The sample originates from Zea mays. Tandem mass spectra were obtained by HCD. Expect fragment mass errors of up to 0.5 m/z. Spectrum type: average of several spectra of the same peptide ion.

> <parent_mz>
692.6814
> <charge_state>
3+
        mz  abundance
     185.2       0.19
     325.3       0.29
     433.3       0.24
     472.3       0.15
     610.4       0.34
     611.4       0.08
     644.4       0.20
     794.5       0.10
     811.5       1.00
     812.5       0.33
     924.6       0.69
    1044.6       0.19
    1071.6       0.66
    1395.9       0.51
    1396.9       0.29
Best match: TFPDGYPNLFISNAHNIR
Reliability: good
Formula: C95H138N26O27 | Monoisotopic mass: 2075.0225 Da | Backbone bonds with an ion: 5 of 17 | Residues the ladder does not order: T1-Y6, P7-L9, S12-N13, A14-R18
Assigned peaks: 610.4 -> y5, 811.5 -> y7, 924.6 -> y8, 1071.6 -> y9, 1395.9 -> y12, 794.5 -> y7-NH3, 433.3 -> a4, 611.4 -> y5 isotope, 812.5 -> y7 isotope, 1396.9 -> y12 isotope